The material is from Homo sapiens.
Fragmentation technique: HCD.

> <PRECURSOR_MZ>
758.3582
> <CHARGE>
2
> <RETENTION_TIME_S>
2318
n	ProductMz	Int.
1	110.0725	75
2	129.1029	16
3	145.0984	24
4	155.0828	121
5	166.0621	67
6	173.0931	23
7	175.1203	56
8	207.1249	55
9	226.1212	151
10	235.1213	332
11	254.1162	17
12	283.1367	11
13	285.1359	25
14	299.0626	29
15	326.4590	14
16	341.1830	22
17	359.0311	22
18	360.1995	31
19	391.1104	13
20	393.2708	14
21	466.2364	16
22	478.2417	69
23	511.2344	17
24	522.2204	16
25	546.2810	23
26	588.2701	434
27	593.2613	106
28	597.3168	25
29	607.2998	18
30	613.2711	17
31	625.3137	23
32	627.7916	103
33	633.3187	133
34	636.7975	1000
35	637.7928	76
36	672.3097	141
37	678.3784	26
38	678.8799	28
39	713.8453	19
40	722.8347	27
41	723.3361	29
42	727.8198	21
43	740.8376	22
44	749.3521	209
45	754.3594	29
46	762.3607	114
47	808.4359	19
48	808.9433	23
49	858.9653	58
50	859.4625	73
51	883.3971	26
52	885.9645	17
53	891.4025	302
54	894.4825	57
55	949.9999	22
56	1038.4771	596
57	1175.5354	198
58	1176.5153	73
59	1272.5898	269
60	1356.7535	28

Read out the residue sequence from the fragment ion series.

The uncharged mass of the precursor at m/z 758.3582 (2+) is 1514.702 Da.

Start at 19.018 (water plus a proton) and follow the y series from the C-terminus:
y1 175.1203: +156.1025 = R
y3 360.1995: +185.0792 = maybe A + N, or G + Q; order not shown
y4 546.2810: +186.0815 = W
y5 633.3187: +87.0377 = S
y6 762.3607: +129.0420 = E
y7 891.4025: +129.0418 = E
y8 1038.4771: +147.0746 = F
y9 1175.5354: +137.0583 = H
y10 1272.5898: +97.0544 = P
Between the last y ion and the whole peptide (MH+): 243.12 = maybe D + K, or G + W, or R + S; order not shown

b-ion ladder, read starting at the N-terminus, from a single proton (1.007):
b2 173.0931: +172.0858 = maybe A + T; order not shown
b4 341.1830: +168.0899 = maybe A + P; order not shown
b5 478.2417: +137.0587 = H
b6 625.3137: +147.0720 = F
b7 754.3594: +129.0457 = E
b8 883.3971: +129.0377 = E

Given the precursor mass, the b ion at 173.0931 and the y ion at 1272.5898 break bonds that are 71.03 apart: A

Putting the steps together: <172.0858>APHFEESW<185.0792>R. This is not a full sequence.

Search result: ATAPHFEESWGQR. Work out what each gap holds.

172.0858 = AT (calculated 172.085)
185.0792 = GQ (calculated 185.080)
The peptide's calculated mass is 1514.690 Da.

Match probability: 99%
Marked peaks:
- 636.7975: y10++
- 1038.4771: y8
- 588.2701: y9++
- 235.1213: int. PH
- 891.4025: y7
- 1272.5898: y10
- 749.3521: precursor-H2O++
- 1175.5354: y9
- 226.1212: b3-H2O
- 672.3097: y11++
- 633.3187: y5
- 155.0828: b2-H2O
- 762.3607: y6
- 627.7916: y10-H2O++
- 110.0725: immonium H
- 478.2417: b5
- 175.1203: y1
- 207.1249: int. PH-CO
- 360.1995: y3
- 754.3594: b7
- 723.3361: y12++ M+1
- 722.8347: y12++
- 883.3971: b8
- 597.3168: a6
- 285.1359: int. HF
- 145.0984: a2
- 625.3137: b6
- 173.0931: b2
- 546.2810: y4
- 341.1830: b4
- 713.8453: y12-H2O++
- 607.2998: b6-H2O
- 511.2344: y8-NH3++